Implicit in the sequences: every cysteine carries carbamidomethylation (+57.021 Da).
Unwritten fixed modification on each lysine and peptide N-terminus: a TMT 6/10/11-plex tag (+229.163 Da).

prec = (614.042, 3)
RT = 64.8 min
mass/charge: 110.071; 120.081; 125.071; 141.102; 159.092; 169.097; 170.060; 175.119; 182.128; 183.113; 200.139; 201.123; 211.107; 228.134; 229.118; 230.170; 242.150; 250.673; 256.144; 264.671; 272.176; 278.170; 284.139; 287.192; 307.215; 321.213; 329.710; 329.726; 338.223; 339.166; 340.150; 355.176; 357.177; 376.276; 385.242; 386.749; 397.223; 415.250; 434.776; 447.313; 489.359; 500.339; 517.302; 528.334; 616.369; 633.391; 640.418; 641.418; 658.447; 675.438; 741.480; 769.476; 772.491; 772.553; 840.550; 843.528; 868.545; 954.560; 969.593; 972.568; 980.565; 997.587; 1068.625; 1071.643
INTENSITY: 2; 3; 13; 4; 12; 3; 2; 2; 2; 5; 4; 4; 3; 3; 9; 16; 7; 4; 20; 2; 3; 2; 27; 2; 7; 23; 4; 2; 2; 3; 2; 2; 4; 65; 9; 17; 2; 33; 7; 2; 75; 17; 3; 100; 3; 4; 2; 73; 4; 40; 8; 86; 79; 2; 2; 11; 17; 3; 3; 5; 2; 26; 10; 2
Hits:
  GQIIQVEAPWIK: 99%
Formula: C81[13C]8H144N18[15N]2O21; Monoisotopic mass: 1839.1024 Da; Cleavages seen: 11 of 11; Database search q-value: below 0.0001; Source protein: D-amino-acid oxidase (Dao, P18894); Species: Mus musculus; Neutral mass: 1839.104 Da; Residues whose order the peaks leave open: none
Marked peaks: 141.102 = int AP-CO; 159.092 = W immonium; 169.097 = int AP; 200.139 = int QV-CO; 201.123 = int VE-CO; 211.107 = int VE-H2O; 228.134 = int QV; 229.118 = int VE; 230.170 = cleaved tag; 242.150 = int QI; 256.144 = int PW-CO; 284.139 = int PW; 287.192 = b(1); 329.710 = y(3)-NH3++; 338.223 = y(3)++; 339.166 = int QVE-H2O; 355.176 = int APW; 357.177 = int QVE; 376.276 = y(1); 386.749 = y(4)++; 397.223 = int PWI; 415.250 = b(2); 489.359 = y(2); 500.339 = a(3); 528.334 = b(3); 641.418 = b(4); 675.438 = y(3); 741.480 = a(5); 769.476 = b(5); 772.491 = y(4); 840.550 = a(6); 843.528 = y(5); 868.545 = b(6); 954.560 = y(6)-H2O; 969.593 = a(7); 972.568 = y(6); 980.565 = b(7)-NH3; 997.587 = b(7); 1068.625 = b(8); 1071.643 = y(7)

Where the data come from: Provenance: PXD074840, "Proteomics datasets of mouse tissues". The sample material stems from Mus musculus. Experimental condition: strain: C57BL/6N; sex: male and female mixed in TMT set. Digestion: trypsin. Tandem mass spectra were obtained on Orbitrap Exploris 240 by means of HCD fragmentation.